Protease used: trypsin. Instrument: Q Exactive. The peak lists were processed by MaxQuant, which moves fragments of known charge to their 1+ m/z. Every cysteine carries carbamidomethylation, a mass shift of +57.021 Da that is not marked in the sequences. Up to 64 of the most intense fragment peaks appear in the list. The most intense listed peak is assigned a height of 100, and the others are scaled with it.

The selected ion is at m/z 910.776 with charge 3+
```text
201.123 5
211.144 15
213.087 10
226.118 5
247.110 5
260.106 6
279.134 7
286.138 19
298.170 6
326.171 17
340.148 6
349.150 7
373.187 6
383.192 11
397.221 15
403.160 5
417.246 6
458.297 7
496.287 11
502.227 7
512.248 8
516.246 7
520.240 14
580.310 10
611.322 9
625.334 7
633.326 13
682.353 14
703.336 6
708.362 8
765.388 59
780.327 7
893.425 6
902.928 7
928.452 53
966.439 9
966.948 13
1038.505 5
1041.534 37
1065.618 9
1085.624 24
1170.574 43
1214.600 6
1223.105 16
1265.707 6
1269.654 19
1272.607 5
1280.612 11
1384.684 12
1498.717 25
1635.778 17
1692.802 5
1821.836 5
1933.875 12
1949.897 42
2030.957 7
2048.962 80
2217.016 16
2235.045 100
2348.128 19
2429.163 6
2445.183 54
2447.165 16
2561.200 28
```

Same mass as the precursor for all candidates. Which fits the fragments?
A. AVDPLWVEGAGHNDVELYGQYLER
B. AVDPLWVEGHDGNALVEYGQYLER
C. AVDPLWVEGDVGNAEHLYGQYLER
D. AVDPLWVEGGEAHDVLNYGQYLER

A, peptide AVDPLWVEGAGHNDVELYGQYLER.

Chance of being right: 0.99
What each peak is:
  211.144 PL internal
  213.087 DP internal
  286.138 b3
  326.171 DPL internal
  349.150 YGQ internal
  383.192 b4
  397.221 PLW internal
  417.246 y3
  512.248 DPLW internal
  580.310 y4
  625.334 PLWVE internal
  682.353 b6
  708.362 y5
  765.388 y6
  893.425 b17-NH3++
  928.452 y7
  966.439 y17-H2O++
  966.948 y17-NH3++
  1041.534 y8
  1170.574 y9
  1214.600 b12-H2O
  1223.105 y21++
  1269.654 y10
  1280.612 y22++
  1384.684 y11
  1498.717 y12
  1635.778 y13
  1692.802 y14
  1949.897 y17
  2030.957 y18-H2O
  2048.962 y18
  2217.016 y19-H2O
  2235.045 y19
  2348.128 y20
  2445.183 y21